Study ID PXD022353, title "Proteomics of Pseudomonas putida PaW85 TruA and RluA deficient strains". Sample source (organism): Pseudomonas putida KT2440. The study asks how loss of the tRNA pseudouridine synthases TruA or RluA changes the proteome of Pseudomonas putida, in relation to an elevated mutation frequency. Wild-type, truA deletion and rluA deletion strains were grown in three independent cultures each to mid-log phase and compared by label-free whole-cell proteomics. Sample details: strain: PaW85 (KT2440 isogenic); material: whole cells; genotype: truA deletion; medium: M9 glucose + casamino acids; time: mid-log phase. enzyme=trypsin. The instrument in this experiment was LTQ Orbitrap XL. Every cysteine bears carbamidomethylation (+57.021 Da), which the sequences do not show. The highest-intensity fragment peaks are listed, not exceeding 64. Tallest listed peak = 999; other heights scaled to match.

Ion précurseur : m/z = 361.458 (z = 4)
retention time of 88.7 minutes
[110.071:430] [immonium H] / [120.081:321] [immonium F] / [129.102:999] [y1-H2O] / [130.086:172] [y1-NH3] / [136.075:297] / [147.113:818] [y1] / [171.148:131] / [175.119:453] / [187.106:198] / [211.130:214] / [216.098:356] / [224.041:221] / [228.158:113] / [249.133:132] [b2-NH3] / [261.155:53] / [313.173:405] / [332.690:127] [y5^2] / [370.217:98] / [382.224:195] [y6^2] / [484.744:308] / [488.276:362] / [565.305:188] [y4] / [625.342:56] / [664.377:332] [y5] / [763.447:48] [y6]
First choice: KHSIDVVVDRFK
Confidence: 90%
Theoretical neutral mass: 1441.8041 Da
Explained intensity: 54%
Cleavages seen: 4 of 11
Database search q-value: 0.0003
Species: Pseudomonas putida
Residues the ladder does not order: K1-V6, D9-F11